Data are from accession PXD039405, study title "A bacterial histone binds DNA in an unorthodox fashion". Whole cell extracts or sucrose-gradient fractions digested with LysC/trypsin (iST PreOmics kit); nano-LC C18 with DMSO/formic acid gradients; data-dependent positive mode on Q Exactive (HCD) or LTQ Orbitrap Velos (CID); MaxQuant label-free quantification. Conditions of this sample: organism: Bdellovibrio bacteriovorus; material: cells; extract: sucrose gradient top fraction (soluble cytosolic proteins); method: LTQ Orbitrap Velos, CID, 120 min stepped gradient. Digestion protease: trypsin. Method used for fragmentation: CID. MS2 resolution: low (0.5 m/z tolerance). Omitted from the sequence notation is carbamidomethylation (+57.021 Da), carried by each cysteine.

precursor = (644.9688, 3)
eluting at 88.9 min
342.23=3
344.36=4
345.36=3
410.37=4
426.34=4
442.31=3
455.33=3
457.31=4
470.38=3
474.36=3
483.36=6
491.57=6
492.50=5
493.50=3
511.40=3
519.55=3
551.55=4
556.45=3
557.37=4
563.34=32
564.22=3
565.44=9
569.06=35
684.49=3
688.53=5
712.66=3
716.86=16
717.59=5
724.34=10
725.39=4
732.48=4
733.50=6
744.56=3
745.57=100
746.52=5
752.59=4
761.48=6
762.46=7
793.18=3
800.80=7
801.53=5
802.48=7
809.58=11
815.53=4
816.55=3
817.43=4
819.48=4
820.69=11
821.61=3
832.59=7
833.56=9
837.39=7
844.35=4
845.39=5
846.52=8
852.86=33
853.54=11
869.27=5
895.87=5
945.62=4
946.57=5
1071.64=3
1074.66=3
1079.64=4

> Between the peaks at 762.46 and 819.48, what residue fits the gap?
Observed difference: 57.02. Matching residue: glycine (G). Residue mass: 57.02.

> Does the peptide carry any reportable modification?
No modifications to list.

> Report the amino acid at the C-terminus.
K, that is, lysine.

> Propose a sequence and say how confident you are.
{"EVSQGGFVFYGNYNSHK": 0.99}

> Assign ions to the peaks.
y9²⁺ = 565.44 | y15³⁺ = 569.06 | y12²⁺ = 716.86 | y13²⁺ = 745.57 | y6 = 762.46 | y14²⁺ = 809.58 | y7 = 819.48 | y15²⁺ = 852.86